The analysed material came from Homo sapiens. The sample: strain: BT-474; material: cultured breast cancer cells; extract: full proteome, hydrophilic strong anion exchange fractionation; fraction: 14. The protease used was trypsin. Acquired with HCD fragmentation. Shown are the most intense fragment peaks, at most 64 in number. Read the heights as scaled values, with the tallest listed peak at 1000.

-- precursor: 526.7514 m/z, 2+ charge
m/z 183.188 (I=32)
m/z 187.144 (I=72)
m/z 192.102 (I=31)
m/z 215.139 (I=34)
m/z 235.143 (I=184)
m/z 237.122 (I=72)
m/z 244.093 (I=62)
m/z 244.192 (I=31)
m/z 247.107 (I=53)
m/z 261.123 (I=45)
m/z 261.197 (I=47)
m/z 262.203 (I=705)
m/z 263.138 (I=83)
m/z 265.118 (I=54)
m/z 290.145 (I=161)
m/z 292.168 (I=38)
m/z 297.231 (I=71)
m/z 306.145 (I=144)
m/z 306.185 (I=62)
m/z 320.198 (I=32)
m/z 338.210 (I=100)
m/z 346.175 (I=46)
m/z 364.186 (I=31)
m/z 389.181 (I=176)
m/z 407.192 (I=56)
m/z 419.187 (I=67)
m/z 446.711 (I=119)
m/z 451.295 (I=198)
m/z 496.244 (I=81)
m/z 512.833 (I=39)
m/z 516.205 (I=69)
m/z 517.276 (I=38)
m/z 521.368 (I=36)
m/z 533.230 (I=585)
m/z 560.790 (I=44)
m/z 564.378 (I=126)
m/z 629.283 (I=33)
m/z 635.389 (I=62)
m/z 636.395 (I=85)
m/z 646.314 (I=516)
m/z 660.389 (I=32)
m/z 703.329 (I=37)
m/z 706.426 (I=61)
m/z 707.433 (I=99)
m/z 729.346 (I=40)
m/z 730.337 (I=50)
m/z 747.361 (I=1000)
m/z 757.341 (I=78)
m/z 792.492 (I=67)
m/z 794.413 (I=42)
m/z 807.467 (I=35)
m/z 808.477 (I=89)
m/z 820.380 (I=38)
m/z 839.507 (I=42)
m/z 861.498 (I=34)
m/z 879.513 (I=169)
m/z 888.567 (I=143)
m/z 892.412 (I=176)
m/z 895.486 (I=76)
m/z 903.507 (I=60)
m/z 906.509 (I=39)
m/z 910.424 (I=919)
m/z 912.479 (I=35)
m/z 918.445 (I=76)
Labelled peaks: 187.144 = int(TL-CO) | 215.139 = int(TL) | 237.122 = int(YT-CO) | 244.093 = int(NE) | 247.107 = int(YT-H2O) | 265.118 = int(YT) | 290.145 = y2 | 306.145 = b2 | 389.181 = b3-H2O | 407.192 = b3 | 419.187 = y3 | 446.711 = y7-H2O++ | 516.205 = y4-NH3 | 533.230 = y4 | 629.283 = y5-NH3 | 646.314 = y5 | 729.346 = y6-H2O | 730.337 = y6-NH3 | 747.361 = y6 | 892.412 = y7-H2O | 910.424 = y7
Call: [Carbamyl]-VYTLNEDR, almost certain, 99%
PTMs: carbamylation on the N-terminus
Neutral mass: 1051.488 Da
Stretches of unproven order: D7-R8